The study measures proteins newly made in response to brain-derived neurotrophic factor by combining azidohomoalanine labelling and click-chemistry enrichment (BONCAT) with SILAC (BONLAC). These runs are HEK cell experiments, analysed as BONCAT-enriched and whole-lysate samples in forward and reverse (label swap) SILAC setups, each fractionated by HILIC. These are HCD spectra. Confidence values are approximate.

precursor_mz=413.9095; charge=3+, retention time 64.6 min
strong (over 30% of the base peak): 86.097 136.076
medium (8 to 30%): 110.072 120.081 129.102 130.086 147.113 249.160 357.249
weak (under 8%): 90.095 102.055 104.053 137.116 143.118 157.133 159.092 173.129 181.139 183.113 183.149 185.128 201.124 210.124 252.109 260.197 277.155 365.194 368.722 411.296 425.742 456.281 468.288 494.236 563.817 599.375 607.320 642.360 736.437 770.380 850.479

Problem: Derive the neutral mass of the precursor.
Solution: Subtract 1.00728 from the m/z and multiply the result by 3: 1238.707 Da.

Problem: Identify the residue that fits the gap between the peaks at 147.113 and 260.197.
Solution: A gap of 113.084 fits leucine or isoleucine (L/I), residue mass 113.084.

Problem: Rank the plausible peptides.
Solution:
#1 IYLNHIEPLK (0.99)

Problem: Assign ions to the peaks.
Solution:
Imm-L/I 86.097
Imm-E 102.055
Imm-H 110.072
y(1)-H2O 129.102
y(1)-NH3 130.086
Imm-Y 136.076
y(1) 147.113
a(2) 249.160
int(NH) 252.109
y(2) 260.197
b(2) 277.155
y(3) 357.249
int(LNH) 365.194
y(6)++ 368.722
y(7)++ 425.742
int(NHIE) 494.236
y(9)++ 563.817
y(5) 599.375
y(6) 736.437
y(7) 850.479